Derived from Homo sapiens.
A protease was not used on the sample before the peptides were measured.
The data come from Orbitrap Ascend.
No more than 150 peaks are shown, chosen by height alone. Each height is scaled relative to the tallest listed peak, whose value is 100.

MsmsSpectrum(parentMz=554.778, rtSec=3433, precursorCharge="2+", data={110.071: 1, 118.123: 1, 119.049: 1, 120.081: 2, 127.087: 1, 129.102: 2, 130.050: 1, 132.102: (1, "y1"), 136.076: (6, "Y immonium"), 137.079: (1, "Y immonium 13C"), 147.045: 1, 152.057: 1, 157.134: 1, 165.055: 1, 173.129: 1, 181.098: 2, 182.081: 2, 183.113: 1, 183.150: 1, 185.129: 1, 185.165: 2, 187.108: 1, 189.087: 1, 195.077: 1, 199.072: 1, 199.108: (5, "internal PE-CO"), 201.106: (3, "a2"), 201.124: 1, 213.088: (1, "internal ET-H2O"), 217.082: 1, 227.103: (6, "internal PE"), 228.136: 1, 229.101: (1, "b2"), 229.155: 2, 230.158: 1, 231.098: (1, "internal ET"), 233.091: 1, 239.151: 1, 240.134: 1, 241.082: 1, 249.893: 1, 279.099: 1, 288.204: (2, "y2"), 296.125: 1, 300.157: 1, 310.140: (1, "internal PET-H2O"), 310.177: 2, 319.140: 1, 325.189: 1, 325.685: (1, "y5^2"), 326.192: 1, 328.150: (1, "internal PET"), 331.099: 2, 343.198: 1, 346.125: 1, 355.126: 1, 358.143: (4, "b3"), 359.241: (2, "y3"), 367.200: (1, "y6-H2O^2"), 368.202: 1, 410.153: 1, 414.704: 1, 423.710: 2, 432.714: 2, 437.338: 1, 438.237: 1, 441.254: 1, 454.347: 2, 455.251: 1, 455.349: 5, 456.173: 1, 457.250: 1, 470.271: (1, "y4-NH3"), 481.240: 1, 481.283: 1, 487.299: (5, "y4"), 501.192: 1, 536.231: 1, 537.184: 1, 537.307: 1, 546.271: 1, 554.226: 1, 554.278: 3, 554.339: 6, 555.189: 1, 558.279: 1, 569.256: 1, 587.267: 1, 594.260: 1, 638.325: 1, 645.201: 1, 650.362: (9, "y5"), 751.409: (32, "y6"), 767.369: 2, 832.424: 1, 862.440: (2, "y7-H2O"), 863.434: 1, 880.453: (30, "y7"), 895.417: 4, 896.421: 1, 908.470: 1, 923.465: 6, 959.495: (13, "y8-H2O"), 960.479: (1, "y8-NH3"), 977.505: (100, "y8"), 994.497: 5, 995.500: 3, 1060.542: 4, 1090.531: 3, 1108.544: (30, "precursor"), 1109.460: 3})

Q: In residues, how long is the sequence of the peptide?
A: Residues: 9.

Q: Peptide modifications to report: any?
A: Modifications to report: none.

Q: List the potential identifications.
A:
* MPETYQARL | 99%
Probably mixed in: ISEELVQKY [z=2] - y1 182.081, b2 201.124, y2 310.177, y3 438.237, y4 537.307, y7 908.470, y8 995.500